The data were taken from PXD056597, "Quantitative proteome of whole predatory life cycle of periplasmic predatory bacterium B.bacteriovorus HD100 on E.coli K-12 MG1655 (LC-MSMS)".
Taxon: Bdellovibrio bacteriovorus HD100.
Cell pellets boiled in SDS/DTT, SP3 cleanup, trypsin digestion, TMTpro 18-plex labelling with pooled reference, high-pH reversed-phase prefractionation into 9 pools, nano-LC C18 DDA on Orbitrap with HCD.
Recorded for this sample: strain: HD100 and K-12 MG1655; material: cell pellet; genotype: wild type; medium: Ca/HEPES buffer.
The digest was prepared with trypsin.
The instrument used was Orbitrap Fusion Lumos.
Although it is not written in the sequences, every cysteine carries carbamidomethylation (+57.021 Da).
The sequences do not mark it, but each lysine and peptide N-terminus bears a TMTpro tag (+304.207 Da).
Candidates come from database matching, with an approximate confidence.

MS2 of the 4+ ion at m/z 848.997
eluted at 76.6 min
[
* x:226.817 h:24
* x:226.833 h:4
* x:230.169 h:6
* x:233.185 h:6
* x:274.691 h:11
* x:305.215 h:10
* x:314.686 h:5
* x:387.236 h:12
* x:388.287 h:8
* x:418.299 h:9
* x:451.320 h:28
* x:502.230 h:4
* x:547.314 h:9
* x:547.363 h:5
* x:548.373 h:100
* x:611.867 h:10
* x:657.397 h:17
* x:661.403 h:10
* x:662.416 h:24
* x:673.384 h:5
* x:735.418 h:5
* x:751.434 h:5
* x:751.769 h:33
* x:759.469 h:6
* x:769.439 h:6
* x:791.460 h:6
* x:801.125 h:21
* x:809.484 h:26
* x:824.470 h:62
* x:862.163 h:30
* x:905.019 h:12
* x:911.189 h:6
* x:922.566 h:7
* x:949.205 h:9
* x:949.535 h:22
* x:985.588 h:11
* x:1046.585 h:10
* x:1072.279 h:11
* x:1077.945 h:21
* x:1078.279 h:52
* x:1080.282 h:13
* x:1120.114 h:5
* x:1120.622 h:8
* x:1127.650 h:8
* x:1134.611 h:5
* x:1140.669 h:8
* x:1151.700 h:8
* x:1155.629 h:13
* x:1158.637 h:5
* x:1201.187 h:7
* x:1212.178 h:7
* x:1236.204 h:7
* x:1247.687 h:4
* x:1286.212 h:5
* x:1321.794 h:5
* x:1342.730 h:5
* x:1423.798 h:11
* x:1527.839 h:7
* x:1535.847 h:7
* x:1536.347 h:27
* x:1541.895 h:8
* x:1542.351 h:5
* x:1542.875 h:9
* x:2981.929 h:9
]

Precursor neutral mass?
Result 3391.959 Da; calc: (m/z − 1.00728) × 4.

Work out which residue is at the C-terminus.
K = lysine.

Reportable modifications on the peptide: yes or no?
Negative.

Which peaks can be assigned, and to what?
- 548.373: y2
- 824.470: b14^3+
- 751.769: b12^3+
- 862.163: b15^3+
- 451.320: y1
- 809.484: y4
- 662.416: y3
- 949.535: b17^3+ iso1
- 657.397: b9^3+
- 1423.798: y10
- 274.691: y2^2+
- 985.588: b9^2+
- 305.215: cleaved tag
- 611.867: b5^2+
- 661.403: b6^2+
- 418.299: b1
- 949.205: b17^3+
- 1140.669: y7
- 922.566: y5
- 1236.204: b14^2+
- 911.189: b16^3+
- 769.439: b8^2+
- 1321.794: b6
- 502.230: internal-PADFA

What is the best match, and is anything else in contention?
INKEEVSEKPADFAIFNPK
Certainty: very high, 99%

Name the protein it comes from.
VWFA domain-containing protein (Bd2368, Q6MKM0), residues 33 to 51.

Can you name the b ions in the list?
b1, b5, b6, b8, b9, b12, b14, b15, b16 and b17.

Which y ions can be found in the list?
y1, y2, y3, y4, y5, y7 and y10.